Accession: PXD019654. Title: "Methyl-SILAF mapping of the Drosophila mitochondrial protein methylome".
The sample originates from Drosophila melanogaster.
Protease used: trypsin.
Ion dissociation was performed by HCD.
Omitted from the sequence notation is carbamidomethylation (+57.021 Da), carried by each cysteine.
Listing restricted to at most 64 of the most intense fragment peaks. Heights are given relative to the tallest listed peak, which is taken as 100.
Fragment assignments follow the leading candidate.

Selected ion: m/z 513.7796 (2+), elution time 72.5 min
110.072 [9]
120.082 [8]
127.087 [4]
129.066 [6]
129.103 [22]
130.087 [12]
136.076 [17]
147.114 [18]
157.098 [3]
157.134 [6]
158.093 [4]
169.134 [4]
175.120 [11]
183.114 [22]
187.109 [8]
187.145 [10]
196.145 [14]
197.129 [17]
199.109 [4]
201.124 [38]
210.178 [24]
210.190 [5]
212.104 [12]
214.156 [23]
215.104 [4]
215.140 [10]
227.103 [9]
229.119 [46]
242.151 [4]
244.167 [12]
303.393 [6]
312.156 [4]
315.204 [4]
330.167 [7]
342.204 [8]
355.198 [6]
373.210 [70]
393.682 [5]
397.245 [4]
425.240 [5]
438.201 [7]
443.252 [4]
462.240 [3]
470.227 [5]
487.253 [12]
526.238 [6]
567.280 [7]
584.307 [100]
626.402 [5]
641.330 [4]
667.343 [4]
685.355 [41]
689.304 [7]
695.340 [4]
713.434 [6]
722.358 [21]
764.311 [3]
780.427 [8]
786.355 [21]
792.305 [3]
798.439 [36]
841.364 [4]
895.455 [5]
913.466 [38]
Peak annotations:
147.114,y1
373.210,y3
487.253,y4
584.307,y5
685.355,y6
798.439,y7
913.466,y8
229.119,b2
342.204,b3
443.252,b4
129.103,y1-H2O
130.087,y1-NH3
355.198,y3-H2O
470.227,y4-NH3
567.280,y5-NH3
667.343,y6-H2O
780.427,y7-H2O
895.455,y8-H2O
425.240,b4-H2O
201.124,a2
187.145,internal LT-CO
197.129,internal LT-H2O
199.109,internal TP
212.104,internal PN
215.140,internal LT
227.103,internal PE
312.156,internal DLT-H2O
330.167,internal DLT
438.201,internal PNPE
Candidate peptides:
1. LDLTPNPEK 0.99
Modified residues: none
Formula: C45H75N11O16
Mass error: +5.2 ppm
Share of listed intensity explained: 66%
Bond coverage: 7 of 8
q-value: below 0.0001
Neutral mass: 1025.545 Da